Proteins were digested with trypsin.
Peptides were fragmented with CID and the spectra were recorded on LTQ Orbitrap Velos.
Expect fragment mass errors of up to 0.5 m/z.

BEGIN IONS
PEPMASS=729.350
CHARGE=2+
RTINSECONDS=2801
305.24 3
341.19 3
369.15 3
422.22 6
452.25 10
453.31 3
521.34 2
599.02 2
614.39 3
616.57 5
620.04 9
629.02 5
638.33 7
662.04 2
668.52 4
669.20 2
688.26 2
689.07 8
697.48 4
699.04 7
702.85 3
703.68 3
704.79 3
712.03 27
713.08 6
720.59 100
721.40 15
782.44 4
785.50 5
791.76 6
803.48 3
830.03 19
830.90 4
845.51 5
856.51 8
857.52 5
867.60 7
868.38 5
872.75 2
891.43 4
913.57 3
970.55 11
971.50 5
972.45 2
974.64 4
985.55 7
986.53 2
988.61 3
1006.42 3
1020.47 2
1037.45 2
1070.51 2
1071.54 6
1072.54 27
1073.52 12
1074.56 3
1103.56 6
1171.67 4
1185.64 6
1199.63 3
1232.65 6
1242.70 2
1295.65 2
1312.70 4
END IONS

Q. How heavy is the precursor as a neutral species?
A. It is 1456.685 Da, since (m/z − 1.00728) × 2 gives that value.

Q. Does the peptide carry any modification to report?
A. Yes, list oxidation on M8.

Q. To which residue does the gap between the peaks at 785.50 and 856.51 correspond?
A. Peak-to-peak difference 71.01; matches alanine (A), residue mass 71.04.

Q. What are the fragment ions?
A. 720.59 is p-H2O^2+, 1072.54 is y10, 1073.52 is y10 iso1, 452.25 is y4, 856.51 is y8, 638.33 is y6, 985.55 is y9, 785.50 is y7, 857.52 is y8 iso1, 1171.67 is y11, 1312.70 is y13-NH3, 1006.42 is b10, 369.15 is b4-NH3, 305.24 is y3, 453.31 is y4 iso1, 803.48 is b8-NH3, 1242.70 is y12, 986.53 is y9 iso1

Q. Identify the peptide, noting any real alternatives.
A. QSAVSEAM(ox)SVFTGK
Match probability: 0.99